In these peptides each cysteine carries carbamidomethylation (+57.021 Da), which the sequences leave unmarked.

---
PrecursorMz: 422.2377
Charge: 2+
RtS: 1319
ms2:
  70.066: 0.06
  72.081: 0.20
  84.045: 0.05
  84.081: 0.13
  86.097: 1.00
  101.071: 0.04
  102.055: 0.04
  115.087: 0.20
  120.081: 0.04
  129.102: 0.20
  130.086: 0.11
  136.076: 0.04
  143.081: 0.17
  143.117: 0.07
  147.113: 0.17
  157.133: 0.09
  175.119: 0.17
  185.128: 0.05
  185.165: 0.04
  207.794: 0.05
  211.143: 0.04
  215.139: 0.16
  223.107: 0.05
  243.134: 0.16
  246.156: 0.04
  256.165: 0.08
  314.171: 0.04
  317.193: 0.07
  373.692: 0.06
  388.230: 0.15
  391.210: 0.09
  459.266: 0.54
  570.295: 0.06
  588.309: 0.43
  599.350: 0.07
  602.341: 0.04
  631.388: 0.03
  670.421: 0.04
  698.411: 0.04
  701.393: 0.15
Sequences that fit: {"AALEAAAAR": "very strong"}
Elemental formula: C35H62N12O12 | Calculated monoisotopic mass: 842.4610 Da | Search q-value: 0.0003 | Neutral mass: 842.461 Da
Interpreted peaks: 175.119 (y1), 246.156 (y2), 317.193 (y3), 388.230 (y4), 459.266 (y5), 588.309 (y6), 701.393 (y7), 143.081 (b2), 256.165 (b3), 570.295 (y6-H2O), 115.087 (a2), 157.133 (int(AL-CO)), 185.128 (int(AL)), 215.139 (int(LE-CO)), 243.134 (int(LE)), 314.171 (int(ALE)), 84.045 (imm. E-H2O), 86.097 (imm. L/I), 102.055 (imm. E)

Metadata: This sample is of Burkholderia sp. H5.7(2011) origin. Recorded for this sample: strain: SRS-46; genome: SAMN08567954; material: cells; treatment: uranyl nitrate; dose: 1000 µM uranium; time: 1 day; medium: 4 M medium with 0.04% yeast extract. Digestion was done with trypsin. The experiment used Q Exactive as its mass spectrometer.